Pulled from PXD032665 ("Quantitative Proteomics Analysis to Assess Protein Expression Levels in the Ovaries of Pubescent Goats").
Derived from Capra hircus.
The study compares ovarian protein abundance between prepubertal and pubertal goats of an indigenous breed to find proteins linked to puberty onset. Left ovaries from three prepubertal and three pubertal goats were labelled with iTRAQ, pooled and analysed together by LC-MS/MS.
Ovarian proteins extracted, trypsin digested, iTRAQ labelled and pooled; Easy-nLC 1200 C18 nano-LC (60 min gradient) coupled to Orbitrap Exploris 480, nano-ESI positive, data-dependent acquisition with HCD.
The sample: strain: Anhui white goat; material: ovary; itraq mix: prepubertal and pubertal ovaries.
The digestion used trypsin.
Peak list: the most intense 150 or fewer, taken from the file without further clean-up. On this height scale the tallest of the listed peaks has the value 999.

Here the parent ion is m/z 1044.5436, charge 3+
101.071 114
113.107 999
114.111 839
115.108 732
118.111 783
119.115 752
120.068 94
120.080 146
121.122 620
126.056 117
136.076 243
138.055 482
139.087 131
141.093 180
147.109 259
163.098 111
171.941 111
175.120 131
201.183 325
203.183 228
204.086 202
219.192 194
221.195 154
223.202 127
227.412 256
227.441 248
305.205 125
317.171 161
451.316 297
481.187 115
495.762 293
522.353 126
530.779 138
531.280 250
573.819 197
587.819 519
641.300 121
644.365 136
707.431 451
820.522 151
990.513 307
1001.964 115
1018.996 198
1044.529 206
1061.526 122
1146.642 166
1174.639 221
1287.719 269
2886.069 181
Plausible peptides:
1. [iTRAQ8plex]-TSRPEN[Deamidated]AIIYNNNEDFQIGQAK[iTRAQ8plex] (confidence 85%)
Chemical formula: C122[13C]14H215N37[15N]2O45; Monoisotopic mass: 3130.6145 Da; Mass error: -1.8 ppm; Share of listed intensity explained: 63%; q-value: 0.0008; Protein match: Transketolase (TKT, A0A8C2SJN3); Precursor neutral mass: 3130.609 Da; Residues whose order the peaks leave open: T1-N6, Y10-D15, F16-Q17, G19-Q20
Identified fragments: 101.071 = imm. Q | 113.107 = reporter ion | 114.111 = reporter ion | 115.108 = reporter ion | 118.111 = reporter ion | 119.115 = reporter ion | 121.122 = reporter ion | 136.076 = imm. Y | 451.316 = y1 | 495.762 = b6²⁺ | 522.353 = y2 | 531.280 = b7²⁺ | 587.819 = b8²⁺ | 644.365 = b9²⁺ | 707.431 = y4 | 820.522 = y5 | 990.513 = b6 | 1018.996 = b15²⁺ | 1146.642 = a8 | 1174.639 = b8 | 1287.719 = b9